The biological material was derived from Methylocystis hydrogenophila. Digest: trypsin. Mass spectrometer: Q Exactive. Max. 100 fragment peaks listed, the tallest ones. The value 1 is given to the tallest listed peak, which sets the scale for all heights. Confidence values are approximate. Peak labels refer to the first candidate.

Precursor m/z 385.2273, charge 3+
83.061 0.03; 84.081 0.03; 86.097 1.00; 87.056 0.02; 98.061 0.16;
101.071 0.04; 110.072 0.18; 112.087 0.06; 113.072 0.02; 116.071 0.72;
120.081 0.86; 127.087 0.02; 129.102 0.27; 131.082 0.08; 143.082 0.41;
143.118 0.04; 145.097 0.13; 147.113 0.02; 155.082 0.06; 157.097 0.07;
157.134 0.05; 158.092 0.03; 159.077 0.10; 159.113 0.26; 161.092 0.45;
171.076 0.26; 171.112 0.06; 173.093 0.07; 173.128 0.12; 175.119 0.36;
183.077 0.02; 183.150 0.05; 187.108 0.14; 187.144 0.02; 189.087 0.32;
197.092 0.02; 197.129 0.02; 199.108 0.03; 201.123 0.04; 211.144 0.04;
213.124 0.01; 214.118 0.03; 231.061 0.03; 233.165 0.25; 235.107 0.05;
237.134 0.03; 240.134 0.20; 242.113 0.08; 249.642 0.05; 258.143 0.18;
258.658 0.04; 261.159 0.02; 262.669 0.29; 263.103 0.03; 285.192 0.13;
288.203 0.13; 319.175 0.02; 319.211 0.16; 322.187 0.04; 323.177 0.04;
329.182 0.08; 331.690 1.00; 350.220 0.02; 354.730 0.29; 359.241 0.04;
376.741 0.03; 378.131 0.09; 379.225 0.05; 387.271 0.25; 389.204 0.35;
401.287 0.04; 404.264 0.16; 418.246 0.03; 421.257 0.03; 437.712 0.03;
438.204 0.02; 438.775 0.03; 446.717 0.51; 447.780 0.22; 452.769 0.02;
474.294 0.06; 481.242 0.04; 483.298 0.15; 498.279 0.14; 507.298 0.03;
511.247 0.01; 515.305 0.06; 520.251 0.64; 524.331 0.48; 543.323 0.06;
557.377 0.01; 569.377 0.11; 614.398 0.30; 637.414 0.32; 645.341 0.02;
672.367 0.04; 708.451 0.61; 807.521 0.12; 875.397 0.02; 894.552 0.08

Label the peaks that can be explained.
y1 +R: 175.12
y2 +L: 288.20
y3 +V: 387.27
y4 +H: 524.33
y4++: 262.67
y5 +L: 637.41
y5++: 319.21
y6 +A: 708.45
y6++: 354.73
y7 +V: 807.52
y7++: 404.26
y8 +S: 894.55
y8++: 447.78
y9++ +A: 483.30
b2 +ST: 189.09
y1-NH3: 158.09
y4-NH3: 507.30
y8-H2O++: 438.78
y9-H2O++: 474.29
b2-H2O: 171.08
b3-H2O: 242.11
a2: 161.09
prec-H2O+++: 379.23
internal-AS-CO: 131.08
internal-VA-CO: 143.12
internal-TA-CO: 145.10
internal-TA-H2O: 155.08
internal-AS: 159.08
internal-SV-CO: 159.11
internal-VA: 171.11
internal-TA: 173.09
internal-SV: 187.11
internal-HV: 237.13
internal-ASV-H2O: 240.13
internal-ASV: 258.14
internal-ALH: 322.19
internal-ASVA: 329.18
internal-LHV: 350.22
internal-VALH: 421.26
immonium L/I: 86.10
immonium H: 110.07
immonium R-NH3: 112.09

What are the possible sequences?
STASVALHVLR (confidence 0.99)

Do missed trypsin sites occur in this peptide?
No.

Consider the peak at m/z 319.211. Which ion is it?
m/z 319.211 = y5++; the last 5 residues (LHVLR), charge 2+.

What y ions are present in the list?
y1, y2, y3, y4, y5, y6, y7, y8 and y9.